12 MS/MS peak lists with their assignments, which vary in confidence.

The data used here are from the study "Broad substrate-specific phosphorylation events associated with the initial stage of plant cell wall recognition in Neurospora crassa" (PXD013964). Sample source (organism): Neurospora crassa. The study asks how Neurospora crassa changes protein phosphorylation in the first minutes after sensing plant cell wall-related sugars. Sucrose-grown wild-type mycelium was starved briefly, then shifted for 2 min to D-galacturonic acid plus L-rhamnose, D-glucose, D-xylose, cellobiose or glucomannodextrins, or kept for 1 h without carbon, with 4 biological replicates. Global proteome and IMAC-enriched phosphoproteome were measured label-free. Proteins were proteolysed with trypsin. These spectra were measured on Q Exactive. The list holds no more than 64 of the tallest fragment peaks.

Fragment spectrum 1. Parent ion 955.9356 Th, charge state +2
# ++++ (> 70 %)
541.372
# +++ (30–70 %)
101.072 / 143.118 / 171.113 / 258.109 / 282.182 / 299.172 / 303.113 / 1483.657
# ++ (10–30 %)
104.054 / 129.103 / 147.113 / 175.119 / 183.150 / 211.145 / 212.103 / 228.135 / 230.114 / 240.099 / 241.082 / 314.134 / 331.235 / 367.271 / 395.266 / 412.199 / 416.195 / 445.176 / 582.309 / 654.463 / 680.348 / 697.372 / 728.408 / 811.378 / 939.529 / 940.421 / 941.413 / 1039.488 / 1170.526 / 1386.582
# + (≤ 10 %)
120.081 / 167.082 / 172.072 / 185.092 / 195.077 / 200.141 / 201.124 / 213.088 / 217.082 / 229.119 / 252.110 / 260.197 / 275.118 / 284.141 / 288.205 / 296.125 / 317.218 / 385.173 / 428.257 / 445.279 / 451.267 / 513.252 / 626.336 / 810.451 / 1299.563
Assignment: AVQEPSEMVENDMYLR
Estimated probability: 0.99
Order taken from the database: A1-V2, P5-S6, N11-D12
Interpreted peaks:
Q immonium: 101.072
M immonium: 104.054
a2: 143.118
b2: 171.113
y1: 175.119
y2: 288.205
int(EPS-H2O): 296.125
b3: 299.172
int(EPS): 314.134
int(PSEM): 445.176
y3: 451.267
y4: 582.309
y6: 811.378
y7: 940.421
y8: 1039.488
y9: 1170.526
y10: 1299.563
y12: 1483.657

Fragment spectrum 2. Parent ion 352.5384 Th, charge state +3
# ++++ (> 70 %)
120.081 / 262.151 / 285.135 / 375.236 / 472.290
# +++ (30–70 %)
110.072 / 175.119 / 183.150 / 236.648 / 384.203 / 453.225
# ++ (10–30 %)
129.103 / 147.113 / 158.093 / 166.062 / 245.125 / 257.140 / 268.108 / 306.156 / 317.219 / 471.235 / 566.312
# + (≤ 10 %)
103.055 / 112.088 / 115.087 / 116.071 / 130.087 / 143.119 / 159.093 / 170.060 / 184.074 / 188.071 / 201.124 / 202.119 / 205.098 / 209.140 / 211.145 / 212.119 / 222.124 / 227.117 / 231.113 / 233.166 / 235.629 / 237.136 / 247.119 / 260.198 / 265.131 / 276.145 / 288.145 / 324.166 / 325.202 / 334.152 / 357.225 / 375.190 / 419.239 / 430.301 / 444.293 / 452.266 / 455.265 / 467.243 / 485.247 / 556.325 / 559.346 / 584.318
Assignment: FHVSLPISR
Estimated probability: 0.99
Order taken from the database: F1-H2
Interpreted peaks:
H immonium: 110.072
R-NH3 immonium: 112.088
F immonium: 120.081
y1-NH3: 158.093
y1: 175.119
int(LP-CO): 183.150
int(SL): 201.124
int(HV-CO): 209.140
int(LP): 211.145
b4-H2O^2: 227.117
y4^2: 236.648
int(HV): 237.136
y2-NH3: 245.125
a2: 257.140
y2: 262.151
b2: 285.135
int(HVS-H2O): 306.156
int(HVS): 324.166
y3-H2O: 357.225
y3: 375.236
b3: 384.203
b4-H2O: 453.225
y4-NH3: 455.265
b4: 471.235
y4: 472.290
a5: 556.325
b5-H2O: 566.312
b5: 584.318

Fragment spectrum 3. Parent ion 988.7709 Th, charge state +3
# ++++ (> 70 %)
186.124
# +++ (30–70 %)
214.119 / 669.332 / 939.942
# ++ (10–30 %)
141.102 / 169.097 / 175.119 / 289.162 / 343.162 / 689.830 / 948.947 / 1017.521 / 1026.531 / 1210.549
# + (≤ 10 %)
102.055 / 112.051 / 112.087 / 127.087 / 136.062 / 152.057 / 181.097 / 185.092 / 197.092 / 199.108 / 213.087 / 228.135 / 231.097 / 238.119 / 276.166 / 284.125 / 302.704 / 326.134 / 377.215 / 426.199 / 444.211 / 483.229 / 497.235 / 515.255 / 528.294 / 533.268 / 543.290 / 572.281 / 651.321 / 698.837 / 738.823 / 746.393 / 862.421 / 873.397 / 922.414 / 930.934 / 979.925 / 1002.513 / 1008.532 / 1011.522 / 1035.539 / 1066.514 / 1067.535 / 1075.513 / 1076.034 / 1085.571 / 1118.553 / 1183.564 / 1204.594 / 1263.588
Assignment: NVETASDPTIVQQGSSS(+79.97)PELGRS(+79.97)STTR
Estimated probability: 0.30
Alternative assignments: NVETASDPTIVQQGSSS(+79.97)PELGRSS(+79.97)TTR (0.25); NVETAS(+79.97)DPTIVQQGSSSPELGRS(+79.97)STTR (0.05); NVETAS(+79.97)DPTIVQQGSSSPELGRSS(+79.97)TTR (0.05)
Positional isomers that this scan does not fully resolve.
Interpreted peaks (first sequence):
E immonium: 102.055
R-NH3 immonium: 112.087
y1: 175.119
a2: 186.124
b2-NH3: 197.092
b2: 214.119
y2: 276.166
b3-NH3: 326.134
b3: 343.162
y3: 377.215
b4-H2O: 426.199
b4: 444.211
b5-H2O: 497.235
b5: 515.255
y5-H3PO4: 533.268
y10-H3PO4^2: 543.290
y7-H3PO4: 746.393
y20-H3PO4^2: 1075.513
y10-H3PO4: 1085.571
b22-H3PO4^2: 1118.553
y10: 1183.564

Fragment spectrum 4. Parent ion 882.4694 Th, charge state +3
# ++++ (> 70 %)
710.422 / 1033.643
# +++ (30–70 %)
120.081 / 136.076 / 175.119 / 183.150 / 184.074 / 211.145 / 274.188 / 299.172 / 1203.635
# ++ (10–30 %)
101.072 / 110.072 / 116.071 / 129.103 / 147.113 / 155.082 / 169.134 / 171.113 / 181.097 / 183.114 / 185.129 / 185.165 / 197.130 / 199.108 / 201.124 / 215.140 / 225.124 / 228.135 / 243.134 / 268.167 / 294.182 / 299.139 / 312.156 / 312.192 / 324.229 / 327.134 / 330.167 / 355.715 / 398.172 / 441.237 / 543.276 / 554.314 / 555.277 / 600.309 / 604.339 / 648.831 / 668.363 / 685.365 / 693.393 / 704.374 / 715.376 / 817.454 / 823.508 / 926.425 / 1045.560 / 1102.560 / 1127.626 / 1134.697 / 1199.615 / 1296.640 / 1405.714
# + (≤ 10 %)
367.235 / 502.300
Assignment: YYALFPITLPLGPPPSGPFDIDVR
Estimated probability: 0.90
Order taken from the database: L4-G12, P15-D20, I21-D22
Interpreted peaks:
F immonium: 120.081
Y immonium: 136.076
y1: 175.119
int(PLG): 268.167
y2: 274.188
int(PIT-H2O): 294.182
a2: 299.139
int(PIT): 312.192
int(LPL): 324.229
b2: 327.134
b3: 398.172
y4: 502.300
y10-NH3^2: 543.276
y11^2: 600.309
y12^2: 648.831
y10: 1102.560
y11: 1199.615

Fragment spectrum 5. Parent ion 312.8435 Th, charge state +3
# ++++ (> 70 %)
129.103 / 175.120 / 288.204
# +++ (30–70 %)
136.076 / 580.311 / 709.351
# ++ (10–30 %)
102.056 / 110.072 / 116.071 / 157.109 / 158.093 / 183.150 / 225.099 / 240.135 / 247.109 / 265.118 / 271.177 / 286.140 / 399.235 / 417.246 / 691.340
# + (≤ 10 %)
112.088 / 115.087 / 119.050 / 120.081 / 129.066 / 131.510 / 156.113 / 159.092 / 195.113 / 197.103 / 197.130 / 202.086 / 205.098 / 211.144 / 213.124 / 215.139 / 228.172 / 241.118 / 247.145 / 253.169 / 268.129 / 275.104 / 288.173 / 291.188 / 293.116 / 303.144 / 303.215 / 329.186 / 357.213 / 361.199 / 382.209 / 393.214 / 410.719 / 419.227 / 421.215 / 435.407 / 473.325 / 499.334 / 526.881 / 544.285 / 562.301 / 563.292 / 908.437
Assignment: VKEYELR
Estimated probability: 0.99
Order taken from the database: none
Interpreted peaks:
E immonium: 102.056
R-NH3 immonium: 112.088
Y immonium: 136.076
y1-H2O: 157.109
y1-NH3: 158.093
y1: 175.120
b2-NH3: 211.144
b2: 228.172
int(EY-CO): 265.118
y2-NH3: 271.177
int(EY-H2O): 275.104
y2: 288.204
int(EY): 293.116
b3: 357.213
y3-H2O: 399.235
y6-NH3^2: 410.719
y3: 417.246
y6^2: 419.227
y4-H2O: 562.301
y4-NH3: 563.292
y4: 580.311
y5-H2O: 691.340
y5: 709.351

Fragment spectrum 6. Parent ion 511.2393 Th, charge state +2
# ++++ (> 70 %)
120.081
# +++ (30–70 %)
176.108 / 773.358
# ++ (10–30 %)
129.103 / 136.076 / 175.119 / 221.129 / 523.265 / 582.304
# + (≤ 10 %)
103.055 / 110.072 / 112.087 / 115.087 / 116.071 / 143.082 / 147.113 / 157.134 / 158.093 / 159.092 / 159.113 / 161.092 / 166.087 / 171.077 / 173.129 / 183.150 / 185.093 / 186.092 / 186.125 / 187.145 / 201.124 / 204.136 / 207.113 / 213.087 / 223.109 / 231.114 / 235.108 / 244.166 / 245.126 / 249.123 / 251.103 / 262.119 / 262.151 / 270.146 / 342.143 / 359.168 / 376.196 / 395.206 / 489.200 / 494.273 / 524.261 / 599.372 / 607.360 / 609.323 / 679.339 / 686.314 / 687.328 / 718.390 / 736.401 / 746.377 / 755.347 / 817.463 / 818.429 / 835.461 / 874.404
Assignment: FTSYFNSR
Estimated probability: 0.99
Order taken from the database: S3-Y4
Interpreted peaks:
R-NH3 immonium: 112.087
F immonium: 120.081
Y immonium: 136.076
y1-NH3: 158.093
y1: 175.119
a2: 221.129
int(SY-CO): 223.109
b2-H2O: 231.114
y2-NH3: 245.126
b2: 249.123
int(SY): 251.103
int(FN): 262.119
y2: 262.151
y3-NH3: 359.168
y3: 376.196
y4: 523.265
y6-H2O: 755.347
y6: 773.358
y7: 874.404

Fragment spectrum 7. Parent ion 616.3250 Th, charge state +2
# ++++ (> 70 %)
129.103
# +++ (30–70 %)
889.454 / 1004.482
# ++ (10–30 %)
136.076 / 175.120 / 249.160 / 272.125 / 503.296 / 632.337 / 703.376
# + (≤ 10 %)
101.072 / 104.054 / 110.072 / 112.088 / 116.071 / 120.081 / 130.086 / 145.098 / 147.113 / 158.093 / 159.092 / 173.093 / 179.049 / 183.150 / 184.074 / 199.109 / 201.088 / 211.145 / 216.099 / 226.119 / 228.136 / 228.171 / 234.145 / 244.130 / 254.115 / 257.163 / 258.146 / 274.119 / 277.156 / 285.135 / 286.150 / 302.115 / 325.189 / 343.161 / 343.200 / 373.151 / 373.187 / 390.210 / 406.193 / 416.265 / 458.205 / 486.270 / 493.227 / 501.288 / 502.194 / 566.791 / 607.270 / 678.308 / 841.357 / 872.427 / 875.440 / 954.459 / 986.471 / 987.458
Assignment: VKDWAELSQR
Estimated probability: 0.99
Order taken from the database: S8-Q9
Interpreted peaks:
Q immonium: 101.072
R-NH3 immonium: 112.088
y1-NH3: 158.093
W immonium: 159.092
int(AE-CO): 173.093
y1: 175.120
int(AE): 201.088
b2-NH3: 211.145
int(SQ): 216.099
b2: 228.171
int(KD): 244.130
int(DW-CO): 274.119
y2-NH3: 286.150
int(DW): 302.115
b3-H2O: 325.189
b3: 343.200
int(DWA): 373.151
y3-NH3: 373.187
y3: 390.210
y4-NH3: 486.270
int(DWAE): 502.194
y4: 503.296
y9^2: 566.791
y5: 632.337
y6: 703.376
y7-NH3: 872.427
y7: 889.454
y8-H2O: 986.471
y8-NH3: 987.458
y8: 1004.482

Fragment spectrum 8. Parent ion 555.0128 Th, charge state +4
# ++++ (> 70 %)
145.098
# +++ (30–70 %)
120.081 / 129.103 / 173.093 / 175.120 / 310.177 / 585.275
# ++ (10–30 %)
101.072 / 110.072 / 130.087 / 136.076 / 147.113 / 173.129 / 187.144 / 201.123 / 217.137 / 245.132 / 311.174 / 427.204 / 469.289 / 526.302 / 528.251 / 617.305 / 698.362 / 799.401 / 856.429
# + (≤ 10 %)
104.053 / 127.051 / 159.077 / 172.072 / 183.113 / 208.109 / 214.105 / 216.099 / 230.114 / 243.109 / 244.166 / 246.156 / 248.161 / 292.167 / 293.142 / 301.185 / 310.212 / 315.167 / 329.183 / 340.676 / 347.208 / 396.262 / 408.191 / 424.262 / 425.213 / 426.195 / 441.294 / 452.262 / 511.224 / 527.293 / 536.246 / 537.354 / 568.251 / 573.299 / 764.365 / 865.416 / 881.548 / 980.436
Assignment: TAGNTTGTHNTGTFGTIGTHDR
Estimated probability: 0.90
Order taken from the database: T1-A2, N4-F14, H20-D21
Interpreted peaks:
H immonium: 110.072
F immonium: 120.081
a2: 145.098
int(TG): 159.077
int(GN): 172.072
b2: 173.093
y1: 175.120
y3^2: 214.105
int(NT): 216.099
b3: 230.114
int(AGN): 243.109
y5^2: 293.142
int(GTIG): 329.183
y6-H2O^2: 340.676
y3: 427.204
y4-NH3: 511.224
y4: 528.251
y5-NH3: 568.251
y5: 585.275
y6: 698.362
y7: 799.401
y8: 856.429

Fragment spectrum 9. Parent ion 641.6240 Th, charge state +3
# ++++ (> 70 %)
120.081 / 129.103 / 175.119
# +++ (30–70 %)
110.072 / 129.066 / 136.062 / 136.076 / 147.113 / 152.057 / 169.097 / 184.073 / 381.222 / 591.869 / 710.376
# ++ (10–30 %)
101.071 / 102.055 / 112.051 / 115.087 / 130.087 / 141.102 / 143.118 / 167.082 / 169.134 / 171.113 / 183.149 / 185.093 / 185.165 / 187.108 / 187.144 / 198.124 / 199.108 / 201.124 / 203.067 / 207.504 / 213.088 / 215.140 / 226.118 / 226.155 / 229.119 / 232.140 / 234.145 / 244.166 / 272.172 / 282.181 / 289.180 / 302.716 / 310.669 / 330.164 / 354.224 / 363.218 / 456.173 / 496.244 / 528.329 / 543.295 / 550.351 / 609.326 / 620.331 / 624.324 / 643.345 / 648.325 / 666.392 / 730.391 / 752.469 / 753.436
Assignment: SSSKDVLDS(+79.97)DVTIDFSK
Estimated probability: 0.25
Alternative assignments: S(+79.97)SSKDVLDSDVTIDFSK (0.25); SS(+79.97)SKDVLDSDVTIDFSK (0.20); SSS(+79.97)KDVLDSDVTIDFSK (0.15)
Positional isomers that this scan does not fully resolve.
Interpreted peaks (first sequence):
F immonium: 120.081
y1-H2O: 129.103
y1-NH3: 130.087
y1: 147.113
y2: 234.145
y4: 496.244
y5: 609.326
y6: 710.376

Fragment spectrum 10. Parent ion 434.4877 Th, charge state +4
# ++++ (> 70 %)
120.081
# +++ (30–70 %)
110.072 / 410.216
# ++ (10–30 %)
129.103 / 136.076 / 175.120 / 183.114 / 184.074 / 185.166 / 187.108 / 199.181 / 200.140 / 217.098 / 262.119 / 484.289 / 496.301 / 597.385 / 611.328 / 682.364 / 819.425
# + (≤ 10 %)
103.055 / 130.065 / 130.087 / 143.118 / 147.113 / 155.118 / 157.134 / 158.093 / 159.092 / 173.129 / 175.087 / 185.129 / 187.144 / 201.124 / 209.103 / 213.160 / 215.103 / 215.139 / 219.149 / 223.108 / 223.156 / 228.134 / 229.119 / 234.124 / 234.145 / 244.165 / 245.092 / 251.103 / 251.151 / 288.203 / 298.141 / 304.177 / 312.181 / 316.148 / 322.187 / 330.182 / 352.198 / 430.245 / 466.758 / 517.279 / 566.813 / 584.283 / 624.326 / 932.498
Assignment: FNILDVTLHADAIHR
Estimated probability: 0.99
Order taken from the database: F1-N2, A12-I13
Interpreted peaks:
H immonium: 110.072
F immonium: 120.081
int(AI-CO): 157.134
y1-NH3: 158.093
int(VT-CO): 173.129
y1: 175.120
int(VT-H2O): 183.114
int(AI): 185.129
int(DV-CO): 187.108
int(TL-CO): 187.144
int(NI-CO): 200.140
int(VT): 201.124
int(HA): 209.103
int(DV): 215.103
int(TL): 215.139
int(LH-CO): 223.156
int(NI): 228.134
int(LD): 229.119
a2: 234.124
b2-NH3: 245.092
int(LH): 251.151
b2: 262.119
y2: 312.181
int(LHA): 322.187
int(TLH): 352.198
y7^2: 410.216
y8^2: 466.758
y4: 496.301
y9^2: 517.279
y10^2: 566.813
y5: 611.328
y11^2: 624.326
y6: 682.364
y7: 819.425

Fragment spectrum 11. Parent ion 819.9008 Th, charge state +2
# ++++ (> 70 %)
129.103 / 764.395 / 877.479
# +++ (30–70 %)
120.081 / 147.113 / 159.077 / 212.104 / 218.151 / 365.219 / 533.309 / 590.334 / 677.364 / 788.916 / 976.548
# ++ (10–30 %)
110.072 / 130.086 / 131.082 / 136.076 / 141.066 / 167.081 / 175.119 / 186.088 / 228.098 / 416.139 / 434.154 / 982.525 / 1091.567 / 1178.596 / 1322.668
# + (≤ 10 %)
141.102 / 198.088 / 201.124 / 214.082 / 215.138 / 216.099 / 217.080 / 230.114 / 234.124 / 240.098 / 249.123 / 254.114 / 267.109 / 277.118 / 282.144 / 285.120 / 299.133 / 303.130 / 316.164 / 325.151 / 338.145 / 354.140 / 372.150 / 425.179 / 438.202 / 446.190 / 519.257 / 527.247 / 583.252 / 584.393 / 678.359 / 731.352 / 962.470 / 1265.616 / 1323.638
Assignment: ASASGSSDVLSSGPAFAK
Estimated probability: 0.99
Order taken from the database: A1-S2, G5-S6, P14-A15
Interpreted peaks:
F immonium: 120.081
y1-H2O: 129.103
y1-NH3: 130.086
a2: 131.082
b2-H2O: 141.066
y1: 147.113
b2: 159.077
int(ASG-H2O): 198.088
y2-NH3: 201.124
b3-H2O: 212.104
int(ASG): 216.099
y2: 218.151
b3: 230.114
b4-H2O: 299.133
int(SASG): 303.130
int(PAF): 316.164
y3: 365.219
y5: 533.309
y6: 590.334
y7: 677.364
y8: 764.395
y9: 877.479
y10: 976.548
y11: 1091.567
y12: 1178.596
y14: 1322.668

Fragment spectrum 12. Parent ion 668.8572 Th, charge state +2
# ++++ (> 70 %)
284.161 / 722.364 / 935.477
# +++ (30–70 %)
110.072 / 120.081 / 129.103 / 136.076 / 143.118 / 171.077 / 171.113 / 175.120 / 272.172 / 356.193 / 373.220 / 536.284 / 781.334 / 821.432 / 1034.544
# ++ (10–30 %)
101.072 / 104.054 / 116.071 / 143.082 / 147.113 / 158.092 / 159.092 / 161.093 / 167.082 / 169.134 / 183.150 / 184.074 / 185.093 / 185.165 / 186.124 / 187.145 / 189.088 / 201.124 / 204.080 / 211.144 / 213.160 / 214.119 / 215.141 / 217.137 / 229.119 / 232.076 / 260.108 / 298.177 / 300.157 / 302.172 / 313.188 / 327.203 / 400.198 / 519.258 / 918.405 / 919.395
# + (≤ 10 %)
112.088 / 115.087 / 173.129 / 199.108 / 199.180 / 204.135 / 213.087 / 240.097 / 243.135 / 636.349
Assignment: STLVNVWYPTR with an M+1 precursor
Estimated probability: 0.90
Order taken from the database: S1-T2, P9-T10
Interpreted peaks:
R-NH3 immonium: 112.088
Y immonium: 136.076
y1-NH3: 158.092
W immonium: 159.092
a2: 161.093
b2-H2O: 171.077
int(PT-CO): 171.113
y1: 175.120
int(LV-CO): 185.165
int(VN-CO): 186.124
int(TL-CO): 187.145
b2: 189.088
int(PT): 199.108
int(LV): 213.160
int(VN): 214.119
int(TL): 215.141
b3-H2O: 284.161
b3: 302.172
int(VNV): 313.188
int(LVN): 327.203
y3-NH3: 356.193
y3: 373.220
int(NVW): 400.198
y4-NH3: 519.258
y4: 536.284
y5: 722.364
y6: 821.432
y7: 935.477
y8: 1034.544